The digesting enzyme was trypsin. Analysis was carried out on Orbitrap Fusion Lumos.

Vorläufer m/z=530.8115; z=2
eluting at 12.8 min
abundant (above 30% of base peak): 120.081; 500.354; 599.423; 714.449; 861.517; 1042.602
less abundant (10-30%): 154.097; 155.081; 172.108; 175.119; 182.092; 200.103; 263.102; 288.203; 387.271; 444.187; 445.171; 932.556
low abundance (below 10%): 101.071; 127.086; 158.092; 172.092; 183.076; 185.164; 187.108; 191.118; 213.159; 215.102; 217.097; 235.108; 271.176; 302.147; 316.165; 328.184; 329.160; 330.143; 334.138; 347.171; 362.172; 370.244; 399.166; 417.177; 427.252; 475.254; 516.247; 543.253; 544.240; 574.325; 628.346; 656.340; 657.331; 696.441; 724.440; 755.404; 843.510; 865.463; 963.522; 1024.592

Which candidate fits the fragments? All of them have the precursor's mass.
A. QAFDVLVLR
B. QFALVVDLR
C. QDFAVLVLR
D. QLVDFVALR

Best fit: A
b and y ions matched to peaks: 10 for A, 5 for B, 6 for C and 3 for D.

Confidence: 0.99
Fragment matches: 175.119: y1, 288.203: y2, 387.271: y3, 500.354: y4, 599.423: y5, 714.449: y6, 861.517: y7, 932.556: y8, 200.103: b2, 347.171: b3, 158.092: y1-17, 271.176: y2-17, 370.244: y3-17, 696.441: y6-18, 843.510: y7-18, 182.092: b2-18, 183.076: b2-17, 329.160: b3-18, 330.143: b3-17, 444.187: b4-18, 445.171: b4-17, 543.253: b5-18, 544.240: b5-17, 656.340: b6-18, 755.404: b7-18, 101.071: a1, 172.108: a2, 185.164: int. VL-28, 187.108: int. DV-28, 213.159: int. VL, 215.102: int. DV, 235.108: int. FD-28, 263.102: int. FD, 328.184: int. DVL, 334.138: int. AFD, 362.172: int. FDV, 427.252: int. DVLV, 475.254: int. FDVL, 120.081: imm. F